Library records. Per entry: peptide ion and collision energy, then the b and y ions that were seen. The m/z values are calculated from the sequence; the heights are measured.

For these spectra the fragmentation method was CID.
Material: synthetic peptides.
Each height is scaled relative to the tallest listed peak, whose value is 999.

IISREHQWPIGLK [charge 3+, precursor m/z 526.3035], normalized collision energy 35
227.175 50 b2+
260.197 10 y2+
264.181 20 y5++
317.218 70 y3+
357.221 10 y6++
368.709 50 b6++
421.250 60 y7++
430.302 30 y4+
432.738 280 b7++
470.309 40 b4+
489.780 50 y8++
574.304 20 b9++
599.351 20 b5+
630.846 30 b10++
632.352 10 y10++
659.357 140 b11++
675.867 999 y11++
713.434 150 y6+
715.899 90 b12++
732.410 250 y12++
736.410 220 b6+
841.493 40 y7+
864.469 40 b7+
1050.548 20 b8+

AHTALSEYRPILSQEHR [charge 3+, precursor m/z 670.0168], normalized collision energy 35
209.103 180 b2+
310.151 60 b3+
312.178 140 y2+
355.677 10 b7++
381.188 110 b4+
385.201 10 y6++
441.220 70 y3+
490.270 20 y8++
494.272 70 b5+
515.259 90 b9++
563.786 60 b10++
568.320 120 y9++
569.279 20 y4+
581.304 40 b6+
620.328 20 b11++
649.852 719 y10++
656.311 40 y5+
676.870 30 b12++
710.347 60 b7+
714.373 60 y11++
757.889 270 y12++
769.395 20 y6+
784.415 30 b14++
814.431 190 y13++
848.936 100 b15++
849.950 919 y14++
873.410 20 b8+
882.479 110 y7+
900.474 999 y15++
917.466 30 b16++
979.532 60 y8+
1029.511 80 b9+

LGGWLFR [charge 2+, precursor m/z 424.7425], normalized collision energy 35
171.113 380 b2+
175.119 110 y1+
228.134 100 b3+
311.179 30 y4++
322.187 480 y2+
339.690 100 y5++
368.200 30 y6++
414.214 440 b4+
435.271 839 y3+
527.298 220 b5+
621.351 230 y4+
674.366 90 b6+
678.372 999 y5+
735.394 719 y6+

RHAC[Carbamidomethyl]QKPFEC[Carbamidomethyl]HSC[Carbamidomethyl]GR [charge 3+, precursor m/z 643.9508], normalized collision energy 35
232.140 22 y2+
240.105 130 y4++
294.167 65 b2+
308.635 22 y5++
327.150 65 b5++
365.204 152 b3+
391.198 163 b6++
392.171 65 y3+
479.203 500 y4+
513.259 119 b8++
525.235 87 b4+
526.705 54 y8++
575.232 988 y9++
577.780 239 b9++
616.262 586 y5+
653.294 467 b5+
657.795 87 b10++
703.309 33 y11++
726.325 174 b11++
769.841 43 b12++
776.293 662 y6+
781.389 999 b6+
783.324 271 y12++
818.843 33 y13++
849.856 43 b13++
878.441 109 b7+
887.372 836 y14++
905.335 445 y7+
1025.510 22 b8+
1052.404 130 y8+
1149.456 717 y9+
1154.552 65 b9+
1565.641 33 y12+

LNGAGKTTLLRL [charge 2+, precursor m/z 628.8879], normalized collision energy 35
228.134 30 b2+
271.158 80 b6++
285.156 60 b3+
288.203 80 y2+
356.193 140 b4+
401.287 60 y3+
413.214 50 b5+
422.784 230 y7++
428.748 20 b9++
451.295 30 y8++
485.290 10 b10++
486.814 70 y9++
514.371 90 y4+
515.324 110 y10++
541.309 60 b6+
563.341 480 b11++
572.346 999 y11++
615.419 110 y5+
642.357 40 b7+
716.466 340 y6+
743.405 20 b8+
844.561 90 y7+
856.489 30 b9+
901.583 260 y8+
969.573 90 b10+
972.620 80 y9+
1125.674 20 b11+

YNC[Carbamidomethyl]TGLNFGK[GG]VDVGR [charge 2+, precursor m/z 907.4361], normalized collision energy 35
278.114 40 b2+
331.209 380 y3+
422.735 10 y7++
438.144 110 b3+
446.236 450 y4+
539.192 30 b4+
545.304 370 y5+
596.213 20 b5+
638.344 30 y11++
684.822 10 b11++
688.868 40 y12++
709.297 70 b6+
742.335 30 b12++
768.883 440 y13++
787.442 180 y6+
791.870 20 b13++
820.380 20 b14++
823.340 100 b7+
825.904 170 y14++
844.464 999 y7+
970.409 120 b8+
991.532 539 y8+
1027.430 20 b9+
1105.575 729 y9+
1218.659 150 y10+
1269.568 210 b10+
1275.680 400 y11+
1368.636 210 b11+
1376.728 260 y12+
1483.663 210 b12+
1536.759 40 y13+
1582.732 190 b13+
1639.753 40 b14+

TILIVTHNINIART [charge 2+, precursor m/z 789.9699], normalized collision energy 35
276.167 20 y2+
328.223 200 b3+
347.204 60 y3+
401.233 20 y7++
441.307 130 b4+
460.288 60 y4+
469.762 80 y8++
520.286 90 y9++
540.376 50 b5+
560.330 20 b10++
569.820 160 y10++
574.331 180 y5+
616.872 40 b11++
626.362 170 y11++
641.423 40 b6+
652.390 110 b12++
682.904 539 y12++
687.415 170 y6+
730.441 999 b13++
739.446 230 y13++
778.482 60 b7+
801.458 340 y7+
892.525 90 b8+
938.517 490 y8+
1005.609 100 b9+
1039.564 829 y9+
1119.652 40 b10+
1138.633 569 y10+
1232.736 90 b11+
1251.717 120 y11+
1303.773 40 b12+
1364.801 60 y12+

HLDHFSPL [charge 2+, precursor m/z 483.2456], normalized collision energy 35
229.155 999 y2+
251.150 30 b2+
316.187 170 y3+
366.177 20 b3+
369.172 110 b6++
417.698 240 b7++
463.255 20 y4+
503.236 70 b4+
600.314 20 y5+
650.305 210 b5+
715.341 40 y6+
737.337 929 b6+
828.425 30 y7+

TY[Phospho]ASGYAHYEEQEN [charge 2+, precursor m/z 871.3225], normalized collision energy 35
262.103 20 y2+
345.085 70 b2+
390.162 30 y3+
416.122 30 b3+
474.688 20 y7++
503.154 10 b4+
519.205 30 y4+
547.703 10 b9++
620.249 10 y10++
676.745 70 b11++
699.284 20 y12++
723.239 50 b6+
740.774 210 b12++
794.276 30 b7+
805.296 999 b13++
811.310 30 y6+
820.799 70 y13++
931.335 30 b8+
948.369 30 y7+
1019.406 40 y8+
1094.398 60 b9+
1223.441 270 b10+
1239.491 40 y10+
1326.523 30 y11+
1352.483 330 b11+
1397.560 30 y12+
1480.542 290 b12+